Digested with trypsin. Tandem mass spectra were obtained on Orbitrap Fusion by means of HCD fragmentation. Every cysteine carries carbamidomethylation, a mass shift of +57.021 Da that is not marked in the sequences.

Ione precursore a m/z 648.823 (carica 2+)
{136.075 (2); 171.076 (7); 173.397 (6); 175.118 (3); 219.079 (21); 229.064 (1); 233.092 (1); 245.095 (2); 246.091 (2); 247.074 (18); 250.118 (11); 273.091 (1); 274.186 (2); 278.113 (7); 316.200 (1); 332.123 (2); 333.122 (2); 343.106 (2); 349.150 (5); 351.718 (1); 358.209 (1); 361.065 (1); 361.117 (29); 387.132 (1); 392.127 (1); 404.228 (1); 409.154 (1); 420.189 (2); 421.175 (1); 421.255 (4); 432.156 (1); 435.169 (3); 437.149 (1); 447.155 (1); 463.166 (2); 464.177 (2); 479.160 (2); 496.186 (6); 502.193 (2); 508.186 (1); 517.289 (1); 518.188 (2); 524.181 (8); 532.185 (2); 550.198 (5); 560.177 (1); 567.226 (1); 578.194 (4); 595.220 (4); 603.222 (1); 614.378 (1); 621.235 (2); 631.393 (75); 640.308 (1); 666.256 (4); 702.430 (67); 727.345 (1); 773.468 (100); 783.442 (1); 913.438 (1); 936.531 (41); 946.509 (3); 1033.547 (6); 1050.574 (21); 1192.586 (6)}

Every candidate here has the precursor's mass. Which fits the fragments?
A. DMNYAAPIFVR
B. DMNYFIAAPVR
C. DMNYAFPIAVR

DMNYAAPIFVR, labeled A.

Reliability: secure, 99%
Fragment matches:
y1: 175.118
y2: 274.186
y3: 421.255
y5: 631.393
y5^2: 316.200
y6: 702.430
y6^2: 351.718
y7: 773.468
y8: 936.531
y9: 1050.574
b2: 247.074
b3: 361.117
b4: 524.181
b5: 595.220
b6: 666.256
y3-NH3: 404.228
y9-NH3: 1033.547
b2-H2O: 229.064
b3-H2O: 343.106
b5-NH3: 578.194
a2: 219.079
a3: 333.122
a4: 496.186
a5: 567.226
parent-NH3^2: 640.308
MN internal: 246.091
NY-CO internal: 250.118
NY internal: 278.113
NYA internal: 349.150
MNY internal: 409.154
NYAA internal: 420.189
imm(Y): 136.075